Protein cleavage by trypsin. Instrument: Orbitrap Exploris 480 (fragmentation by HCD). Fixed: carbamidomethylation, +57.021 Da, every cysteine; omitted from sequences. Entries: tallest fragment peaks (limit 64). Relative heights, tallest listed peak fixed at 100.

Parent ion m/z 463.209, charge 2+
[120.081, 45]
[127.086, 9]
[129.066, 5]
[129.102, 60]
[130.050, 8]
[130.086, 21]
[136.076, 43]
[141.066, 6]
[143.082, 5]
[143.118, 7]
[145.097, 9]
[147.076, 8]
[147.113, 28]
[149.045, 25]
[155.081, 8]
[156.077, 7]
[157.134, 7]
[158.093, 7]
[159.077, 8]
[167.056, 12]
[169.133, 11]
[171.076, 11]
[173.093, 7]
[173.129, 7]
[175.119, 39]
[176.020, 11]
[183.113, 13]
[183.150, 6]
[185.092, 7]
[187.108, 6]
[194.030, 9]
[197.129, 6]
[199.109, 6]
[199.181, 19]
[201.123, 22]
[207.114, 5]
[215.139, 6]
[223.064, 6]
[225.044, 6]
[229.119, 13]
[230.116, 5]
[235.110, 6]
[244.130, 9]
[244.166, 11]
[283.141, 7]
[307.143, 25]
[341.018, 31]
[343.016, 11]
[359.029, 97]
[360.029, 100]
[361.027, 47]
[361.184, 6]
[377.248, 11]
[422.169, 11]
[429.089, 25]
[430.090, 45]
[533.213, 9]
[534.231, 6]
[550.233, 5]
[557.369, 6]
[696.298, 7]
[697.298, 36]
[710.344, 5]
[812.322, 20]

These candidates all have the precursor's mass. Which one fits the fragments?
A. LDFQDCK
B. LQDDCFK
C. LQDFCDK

A, i.e. LDFQDCK.

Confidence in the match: 99%
Peak labels:
129.10 → y1-H2O
120.08 → immonium F
697.30 → y5
147.11 → y1
307.14 → y2
201.12 → a2
130.09 → y1-NH3
812.32 → y6
229.12 → b2
422.17 → y3
550.23 → y4